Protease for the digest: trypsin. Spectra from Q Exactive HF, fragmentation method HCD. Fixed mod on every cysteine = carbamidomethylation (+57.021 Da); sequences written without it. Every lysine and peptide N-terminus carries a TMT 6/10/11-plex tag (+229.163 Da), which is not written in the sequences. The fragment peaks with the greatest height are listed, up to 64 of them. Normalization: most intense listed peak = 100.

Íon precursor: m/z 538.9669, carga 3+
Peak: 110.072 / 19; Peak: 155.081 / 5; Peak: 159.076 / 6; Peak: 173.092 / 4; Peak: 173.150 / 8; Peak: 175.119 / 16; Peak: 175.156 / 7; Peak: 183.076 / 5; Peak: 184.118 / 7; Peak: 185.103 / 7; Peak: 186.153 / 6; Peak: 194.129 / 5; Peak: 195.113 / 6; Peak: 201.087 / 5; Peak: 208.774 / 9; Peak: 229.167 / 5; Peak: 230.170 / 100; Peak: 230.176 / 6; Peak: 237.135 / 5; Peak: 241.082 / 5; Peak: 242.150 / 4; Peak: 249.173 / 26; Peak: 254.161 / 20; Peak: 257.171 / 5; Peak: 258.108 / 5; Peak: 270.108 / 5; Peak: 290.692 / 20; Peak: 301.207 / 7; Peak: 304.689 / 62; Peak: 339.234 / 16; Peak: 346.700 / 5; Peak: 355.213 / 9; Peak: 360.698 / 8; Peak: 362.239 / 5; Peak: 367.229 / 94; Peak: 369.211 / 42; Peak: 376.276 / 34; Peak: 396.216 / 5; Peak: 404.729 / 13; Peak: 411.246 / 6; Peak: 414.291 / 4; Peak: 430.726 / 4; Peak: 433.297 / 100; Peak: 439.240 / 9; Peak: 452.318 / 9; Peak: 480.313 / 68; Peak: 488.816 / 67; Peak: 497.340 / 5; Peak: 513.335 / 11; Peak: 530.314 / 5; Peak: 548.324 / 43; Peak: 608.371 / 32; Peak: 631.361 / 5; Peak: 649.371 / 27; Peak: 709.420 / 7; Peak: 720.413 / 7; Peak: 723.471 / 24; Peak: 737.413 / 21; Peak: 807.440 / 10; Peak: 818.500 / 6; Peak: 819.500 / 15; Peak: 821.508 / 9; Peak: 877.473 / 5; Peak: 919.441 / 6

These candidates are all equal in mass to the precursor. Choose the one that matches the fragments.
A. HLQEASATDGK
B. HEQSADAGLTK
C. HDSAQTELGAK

Option A: HLQEASATDGK. Matched ions (b and y): 14 for A, 3 for B and 3 for C.

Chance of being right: 99%
Ion assignments: y2 at 433.30, cleaved tag at 230.17, b1 at 367.23, b2 at 480.31, b3 2+ at 304.69, y3 at 548.32, b4 2+ at 369.21, y1 at 376.28, b3 at 608.37, y4 at 649.37, b4 at 737.41, imm. H at 110.07, a1 at 339.23, b5 2+ at 404.73, y6 at 807.44, a2 at 452.32, b6-H2O 2+ at 439.24, b4-NH3 2+ at 360.70, a4 at 709.42, y5 at 720.41, b1 2+ at 184.12, int. AS at 159.08, int. QE at 258.11, y4-H2O at 631.36, y3-H2O at 530.31, int. EA-H2O at 183.08, int. EA at 201.09, b6-H2O at 877.47, int. AT-H2O at 155.08, b5-NH3 2+ at 396.22, int. LQ at 242.15, int. AT at 173.09